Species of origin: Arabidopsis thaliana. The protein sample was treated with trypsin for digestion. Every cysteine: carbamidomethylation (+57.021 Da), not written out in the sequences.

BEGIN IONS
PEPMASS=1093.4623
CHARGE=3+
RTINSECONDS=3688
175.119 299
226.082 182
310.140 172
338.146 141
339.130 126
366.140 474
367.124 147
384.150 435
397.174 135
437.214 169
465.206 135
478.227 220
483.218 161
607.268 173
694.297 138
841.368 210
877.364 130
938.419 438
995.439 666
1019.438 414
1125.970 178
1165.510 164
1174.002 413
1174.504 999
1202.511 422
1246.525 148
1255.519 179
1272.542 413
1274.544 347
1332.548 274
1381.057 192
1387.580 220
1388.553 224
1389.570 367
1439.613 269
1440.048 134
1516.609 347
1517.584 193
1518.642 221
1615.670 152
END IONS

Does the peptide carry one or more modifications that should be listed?
No, nothing to report.

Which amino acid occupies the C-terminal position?
Arginine, written R.

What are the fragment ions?
ion	m/z
y1	175.12
b2-18	226.08
PPD internal	310.14
b4-18	384.15
y4	478.23
b5-18	483.22
y5	607.27
y6	694.30
y7	841.37
y8	938.42
y9	995.44
y18^2+	1019.44
y21^2+	1174.00
y21^2+ M+1	1174.50
y22^2+	1202.51
y11-17	1255.52
y11	1272.54
y24^2+	1274.54
y26-17^2+	1381.06
y12	1387.58
y26^2+	1389.57
y13	1516.61
y14	1615.67

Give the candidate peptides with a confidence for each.
ENGTVDDGSGPPDSPTHVEDNYGPFSETSDR
ID confidence: near certain, 99%